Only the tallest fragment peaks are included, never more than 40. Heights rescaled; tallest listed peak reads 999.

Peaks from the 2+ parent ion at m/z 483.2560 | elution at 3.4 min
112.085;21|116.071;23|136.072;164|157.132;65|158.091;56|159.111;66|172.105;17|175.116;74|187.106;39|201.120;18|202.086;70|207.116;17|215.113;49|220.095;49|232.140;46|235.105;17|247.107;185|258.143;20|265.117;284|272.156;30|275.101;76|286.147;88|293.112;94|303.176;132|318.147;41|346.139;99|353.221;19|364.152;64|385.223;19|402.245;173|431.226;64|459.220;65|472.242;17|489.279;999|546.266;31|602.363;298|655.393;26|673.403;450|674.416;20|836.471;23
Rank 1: EYAISVAGR
Estimated confidence: 99%
Close rivals: none close
Modified residues: none; Calculated monoisotopic mass: 964.4978 Da; Share of listed intensity explained: 80%; Order not fixed by the main ion series: none
Ions assigned:
y1-NH3: 158.09
int. SV-CO: 159.11
y1: 175.12
int. SV: 187.11
y2-NH3: 215.11
y2: 232.14
int. YA: 235.11
int. SVA: 258.14
a2: 265.12
b2-H2O: 275.10
y3-NH3: 286.15
b2: 293.11
y3: 303.18
b3-H2O: 346.14
b3: 364.15
y4-NH3: 385.22
y4: 402.25
b4-H2O: 459.22
y5-NH3: 472.24
y5: 489.28
b5-H2O: 546.27
y6: 602.36
y7-H2O: 655.39
y7: 673.40
y8: 836.47

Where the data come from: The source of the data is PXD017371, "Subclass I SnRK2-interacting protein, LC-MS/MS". Sample from Arabidopsis thaliana. Subclass I SnRK2-GFP or GFP-only expressing Arabidopsis seedlings were treated with mannitol and immunoprecipitated with anti-GFP beads to find interacting proteins. Identified by LC-MS/MS, with GFP-only plants as the control for nonspecific binders. Conditions of this sample: material: seedlings, GFP immunoprecipitate; extract: anti-GFP co-immunoprecipitation. Protein cleavage by trypsin. Acquisition instrument: TripleTOF 5600.